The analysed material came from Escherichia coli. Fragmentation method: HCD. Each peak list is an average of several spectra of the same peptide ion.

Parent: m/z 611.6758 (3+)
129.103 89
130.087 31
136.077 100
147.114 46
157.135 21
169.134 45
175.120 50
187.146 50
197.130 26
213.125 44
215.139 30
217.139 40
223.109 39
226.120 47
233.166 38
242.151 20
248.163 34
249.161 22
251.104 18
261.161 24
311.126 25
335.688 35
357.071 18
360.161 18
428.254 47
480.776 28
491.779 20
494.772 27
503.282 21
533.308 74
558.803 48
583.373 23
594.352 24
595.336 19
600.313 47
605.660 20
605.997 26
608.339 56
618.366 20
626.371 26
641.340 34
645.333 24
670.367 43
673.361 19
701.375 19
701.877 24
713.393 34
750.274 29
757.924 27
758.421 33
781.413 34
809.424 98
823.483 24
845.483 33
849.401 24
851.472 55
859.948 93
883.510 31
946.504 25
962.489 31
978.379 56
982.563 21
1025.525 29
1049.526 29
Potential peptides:
1) INRQEPLHQVWLATK (0.99)
PTMs: none | Bond coverage: 9 of 14 | Source protein: Iron-sulfur cluster assembly protein CyaY (cyaY, P27838) | Residues: 51-65 | Species: Escherichia coli
Fragment matches:
129.103	y1-H2O
608.339	b10^2
851.472	b7
558.803	b9^2
147.114	y1
641.340	b5
248.163	y2
758.421	b12^2 13C
845.483	y7
130.087	y1-NH3
757.924	b12^2
494.772	b8^2
605.997	precursor-NH3^3
823.483	a7
701.877	b11^2 13C
982.563	y8
491.779	y8^2
618.366	y5
701.375	b11^2